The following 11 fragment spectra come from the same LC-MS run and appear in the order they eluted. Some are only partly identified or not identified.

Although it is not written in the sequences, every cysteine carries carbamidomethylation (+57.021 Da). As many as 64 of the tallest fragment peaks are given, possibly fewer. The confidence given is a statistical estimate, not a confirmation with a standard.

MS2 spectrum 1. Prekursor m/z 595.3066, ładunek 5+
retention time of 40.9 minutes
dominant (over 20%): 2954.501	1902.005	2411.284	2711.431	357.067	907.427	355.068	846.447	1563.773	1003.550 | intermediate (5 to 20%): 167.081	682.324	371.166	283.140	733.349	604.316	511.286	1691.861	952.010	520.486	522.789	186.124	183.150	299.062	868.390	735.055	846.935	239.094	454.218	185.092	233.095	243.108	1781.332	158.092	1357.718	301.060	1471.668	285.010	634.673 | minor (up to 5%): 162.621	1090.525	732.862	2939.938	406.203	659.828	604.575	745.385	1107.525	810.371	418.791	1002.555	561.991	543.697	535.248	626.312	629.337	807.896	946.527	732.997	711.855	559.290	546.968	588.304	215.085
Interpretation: EMN[+0.9840]GKPLDGKPIKVEQATKPQFESSGR (confidence 90%)
Identified fragments: {"158.092": "y1-NH3", "233.095": "a2", "406.203": "y4", "454.218": "y8^2", "511.286": "internal PLDGK", "535.248": "y5", "604.316": "y11^2", "634.673": "y17^3", "659.828": "y12-NH3^2", "682.324": "y6", "732.862": "y13^2", "810.371": "y7", "846.447": "y15^2", "868.390": "b8-H2O", "907.427": "y8", "1563.773": "y14", "1691.861": "y15", "1902.005": "y17"}

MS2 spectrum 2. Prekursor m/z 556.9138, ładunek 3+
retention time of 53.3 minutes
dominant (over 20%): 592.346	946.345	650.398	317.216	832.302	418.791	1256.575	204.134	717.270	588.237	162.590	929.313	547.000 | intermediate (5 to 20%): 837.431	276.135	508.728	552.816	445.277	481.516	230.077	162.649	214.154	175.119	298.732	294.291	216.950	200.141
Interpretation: SDRNN[+0.9840]EDNMFQIGK (confidence 60%) / SDRN[+0.9840]NEDNMFQIGK (confidence 40%)
Same sequence; the site is what is uncertain.
Identified fragments (first sequence): {"204.134": "y2", "230.077": "internal NN[+0.9840]", "276.135": "internal FQ", "317.216": "y3", "445.277": "y4", "588.237": "b5", "592.346": "y5", "717.270": "b6", "832.302": "b7", "837.431": "y7", "929.313": "b8-NH3", "946.345": "b8"}

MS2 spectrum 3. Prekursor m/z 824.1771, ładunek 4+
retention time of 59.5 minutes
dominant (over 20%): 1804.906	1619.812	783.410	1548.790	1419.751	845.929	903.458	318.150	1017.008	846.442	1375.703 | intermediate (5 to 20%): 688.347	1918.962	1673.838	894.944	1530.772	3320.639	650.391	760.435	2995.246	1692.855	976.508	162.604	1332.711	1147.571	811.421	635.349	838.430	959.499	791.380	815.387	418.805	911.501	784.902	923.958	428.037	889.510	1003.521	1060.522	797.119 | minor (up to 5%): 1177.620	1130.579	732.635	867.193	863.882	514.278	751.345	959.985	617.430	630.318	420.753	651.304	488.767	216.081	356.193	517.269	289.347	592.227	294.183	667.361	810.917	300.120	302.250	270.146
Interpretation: KIYQNIQDGSLDLNAAESGVQHKPTAPQGGR via the M+1 peak (confidence 90%)
Identified fragments: {"270.146": "internal PTA", "356.193": "internal QNI", "514.278": "y5", "630.318": "b5-NH3", "688.347": "b12^2", "760.435": "b6", "783.410": "y8", "845.929": "y17^2", "903.458": "b25^3", "911.501": "y9", "959.499": "y19^2", "1003.521": "b8", "1017.008": "y20^2", "1147.571": "b10", "1332.711": "y13", "1375.703": "b12", "1419.751": "y14", "1530.772": "y15-H2O", "1548.790": "y15", "1619.812": "y16", "1673.838": "b15", "1804.906": "y18"}

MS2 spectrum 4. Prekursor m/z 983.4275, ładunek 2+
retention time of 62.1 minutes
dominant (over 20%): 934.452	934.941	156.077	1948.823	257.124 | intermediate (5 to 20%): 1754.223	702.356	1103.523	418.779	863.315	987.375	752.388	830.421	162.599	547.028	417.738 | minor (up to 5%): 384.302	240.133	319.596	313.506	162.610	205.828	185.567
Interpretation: KESENCDCLQGFQLTH (confidence 90%)
Identified fragments: {"156.077": "y1", "240.133": "b2-H2O", "257.124": "y2", "702.356": "y6", "830.421": "y7", "863.315": "b7", "1103.523": "y9"}

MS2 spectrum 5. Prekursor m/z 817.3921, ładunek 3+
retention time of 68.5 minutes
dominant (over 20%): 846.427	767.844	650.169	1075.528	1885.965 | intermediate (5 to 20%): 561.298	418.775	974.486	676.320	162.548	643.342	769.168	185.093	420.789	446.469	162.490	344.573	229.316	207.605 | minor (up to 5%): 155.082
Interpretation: DKGTAGLAGTDGETTTQGLDGLSER (confidence 90%)
Identified fragments: {"561.298": "y5", "643.342": "b7", "676.320": "y6", "846.427": "y8", "974.486": "y9", "1075.528": "y10"}

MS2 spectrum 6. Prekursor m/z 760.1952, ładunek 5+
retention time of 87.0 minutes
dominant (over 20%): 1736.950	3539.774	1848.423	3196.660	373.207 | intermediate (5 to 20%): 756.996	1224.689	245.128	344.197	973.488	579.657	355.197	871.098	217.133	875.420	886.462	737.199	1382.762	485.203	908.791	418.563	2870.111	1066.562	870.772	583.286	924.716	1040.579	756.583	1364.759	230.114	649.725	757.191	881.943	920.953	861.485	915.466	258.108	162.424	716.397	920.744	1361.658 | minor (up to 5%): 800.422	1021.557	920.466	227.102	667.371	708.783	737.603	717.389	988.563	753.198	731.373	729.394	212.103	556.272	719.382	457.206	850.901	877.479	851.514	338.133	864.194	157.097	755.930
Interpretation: VGVSSDSVKNVIIWGNHSSTQYPDVHHAIVNLHGK via the M+2 peak (confidence 65%) / none of these (confidence 35%)
Identified fragments: {"157.097": "b2", "800.422": "y14^2", "851.514": "y8", "870.772": "y23^3", "973.488": "b10", "988.563": "y9", "1224.689": "y11", "1848.423": "y34^2", "3539.774": "y32"}

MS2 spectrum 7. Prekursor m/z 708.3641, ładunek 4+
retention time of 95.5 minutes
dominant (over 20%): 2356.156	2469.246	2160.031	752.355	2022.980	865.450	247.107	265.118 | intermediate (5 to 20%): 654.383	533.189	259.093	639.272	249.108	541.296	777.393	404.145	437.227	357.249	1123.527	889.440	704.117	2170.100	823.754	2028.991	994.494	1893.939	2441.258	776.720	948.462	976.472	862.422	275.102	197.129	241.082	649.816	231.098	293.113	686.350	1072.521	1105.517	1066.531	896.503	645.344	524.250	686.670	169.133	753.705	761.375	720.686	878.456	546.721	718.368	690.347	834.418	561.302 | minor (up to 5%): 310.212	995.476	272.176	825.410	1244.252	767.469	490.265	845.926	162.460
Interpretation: IWHHTFYNELRVAPEEHPVLLTE (confidence 65%) / none of these (confidence 35%)
Identified fragments: {"169.133": "internal PV-CO", "197.129": "internal PV", "231.098": "y2-H2O", "241.082": "internal EE-H2O", "249.108": "y2", "259.093": "internal EE", "272.176": "a2", "310.212": "internal PVL", "437.227": "b3", "720.686": "b17^3", "823.754": "b20^3", "825.410": "b13-H2O^2", "834.418": "b13^2", "1066.531": "y9", "1893.939": "b15", "2022.980": "b16", "2160.031": "b17", "2356.156": "b19", "2441.258": "a20", "2469.246": "b20"}

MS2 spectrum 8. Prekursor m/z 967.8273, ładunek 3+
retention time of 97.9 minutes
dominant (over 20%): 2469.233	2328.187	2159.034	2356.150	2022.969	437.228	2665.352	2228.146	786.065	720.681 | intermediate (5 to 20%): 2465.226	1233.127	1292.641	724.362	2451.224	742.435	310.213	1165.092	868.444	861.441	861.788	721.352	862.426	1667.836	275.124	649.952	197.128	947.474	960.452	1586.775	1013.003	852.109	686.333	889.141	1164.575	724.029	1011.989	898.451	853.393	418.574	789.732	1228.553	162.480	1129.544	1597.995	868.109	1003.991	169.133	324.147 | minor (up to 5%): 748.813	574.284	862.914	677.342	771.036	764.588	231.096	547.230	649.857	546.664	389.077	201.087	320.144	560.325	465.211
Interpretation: IWHHTFYNELRVAPEEHPVLLTEA (confidence 90%)
Identified fragments: {"169.133": "internal PV-CO", "197.128": "internal PV", "201.087": "y2-H2O", "231.096": "internal TE", "275.124": "internal HH", "310.213": "internal PVL", "320.144": "y3", "324.147": "internal WH", "437.228": "b3", "574.284": "b4", "742.435": "y7", "868.109": "y22^3", "868.444": "y22^3 M+1", "947.474": "b15^2", "1011.989": "b16^2", "1164.575": "y20^2", "1228.553": "b9", "1233.127": "y21^2", "1292.641": "y22-H2O^2", "1667.836": "b13", "2022.969": "b16", "2328.187": "y20", "2356.150": "b19", "2451.224": "b20-H2O", "2465.226": "y21", "2469.233": "b20", "2665.352": "b22-H2O"}

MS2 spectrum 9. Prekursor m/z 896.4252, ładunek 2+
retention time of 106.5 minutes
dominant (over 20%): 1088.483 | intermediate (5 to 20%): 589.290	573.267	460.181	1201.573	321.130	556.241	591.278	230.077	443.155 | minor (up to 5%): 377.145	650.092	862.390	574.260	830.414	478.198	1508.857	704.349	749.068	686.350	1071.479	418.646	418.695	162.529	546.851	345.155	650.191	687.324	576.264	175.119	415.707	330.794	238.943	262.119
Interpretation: DNFTLIPEGTN[+0.9840]GVEER (confidence 95%)
Identified fragments: {"175.119": "y1", "230.077": "b2", "262.119": "internal NF", "377.145": "b3", "460.181": "b4-H2O", "478.198": "b4", "573.267": "b5-H2O", "589.290": "y5", "591.278": "b5", "686.350": "b6-H2O", "862.390": "y8", "1088.483": "y10", "1201.573": "y11"}

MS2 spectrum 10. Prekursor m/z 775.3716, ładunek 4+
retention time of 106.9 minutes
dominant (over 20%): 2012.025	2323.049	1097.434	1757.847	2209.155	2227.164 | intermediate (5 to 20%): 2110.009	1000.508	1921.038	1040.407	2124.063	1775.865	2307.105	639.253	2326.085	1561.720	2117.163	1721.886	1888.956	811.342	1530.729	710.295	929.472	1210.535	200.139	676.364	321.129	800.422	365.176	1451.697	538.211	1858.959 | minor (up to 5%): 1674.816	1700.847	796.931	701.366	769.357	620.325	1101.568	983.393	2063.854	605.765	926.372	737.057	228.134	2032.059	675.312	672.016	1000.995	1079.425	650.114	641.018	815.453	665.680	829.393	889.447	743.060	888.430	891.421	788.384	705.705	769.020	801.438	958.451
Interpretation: NLMDKVVEATKN[+0.9840]GCITIIGGGDTATCCAK (confidence 95%)
Identified fragments: {"200.139": "a2", "228.134": "b2", "538.211": "y4", "605.765": "y12^2", "639.253": "y5", "701.366": "b6", "710.295": "y6", "769.357": "y15^2", "800.422": "b7", "811.342": "y7", "829.393": "b15-NH3^2", "888.430": "b16^2", "926.372": "y8", "929.472": "b8", "983.393": "y9", "1000.508": "b9", "1040.407": "y10", "1079.425": "y11-H2O", "1097.434": "y11", "1101.568": "b10", "1210.535": "y12", "1561.720": "b14", "1674.816": "b15", "1757.847": "b16-H2O", "1775.865": "b16", "1888.956": "b17"}

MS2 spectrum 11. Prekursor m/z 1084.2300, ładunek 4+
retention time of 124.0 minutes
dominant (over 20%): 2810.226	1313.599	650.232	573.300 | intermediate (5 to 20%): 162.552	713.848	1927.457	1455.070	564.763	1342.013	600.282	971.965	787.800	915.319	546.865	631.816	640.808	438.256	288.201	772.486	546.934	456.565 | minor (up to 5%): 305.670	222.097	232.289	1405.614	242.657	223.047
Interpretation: RRLS[+79.9663]DSSFVANLPNGYMMDLQRPSSSSSSSSPAS[+79.9663]PATER via the M+1 peak (confidence 10%) / RRLSDS[+79.9663]SFVANLPNGYMMDLQRPSSSSSSSSPAS[+79.9663]PATER via the M+1 peak (confidence 10%) / RRLSDSS[+79.9663]FVANLPNGYMMDLQRPSSSSSSSSPAS[+79.9663]PATER via the M+1 peak (confidence 10%) / RRLS[+79.9663]DSSFVANLPNGYMMDLQRPSSSSSSSS[+79.9663]PASPATER via the M+1 peak (confidence 5%) / none of these (confidence 65%)
Same sequence; the site is what is uncertain.
Identified fragments (first sequence): {"305.670": "b5-H3PO4^2", "564.763": "b9^2", "573.300": "y5", "600.282": "b10^2", "713.848": "b12^2", "1313.599": "b11"}

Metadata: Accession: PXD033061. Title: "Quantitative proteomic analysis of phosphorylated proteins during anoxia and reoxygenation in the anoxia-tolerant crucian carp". The analysed material came from Carassius carassius. The study asks how protein phosphorylation in the brain and liver of the anoxia-tolerant crucian carp changes during anoxia and reoxygenation. Fish were kept 5 days in normoxia, 5 days in anoxia, or 5 days in anoxia followed by 1 day of reoxygenation, and phosphopeptides were quantified label-free. This deposit holds only brain runs. The digest was prepared with trypsin. Instrument: Q Exactive.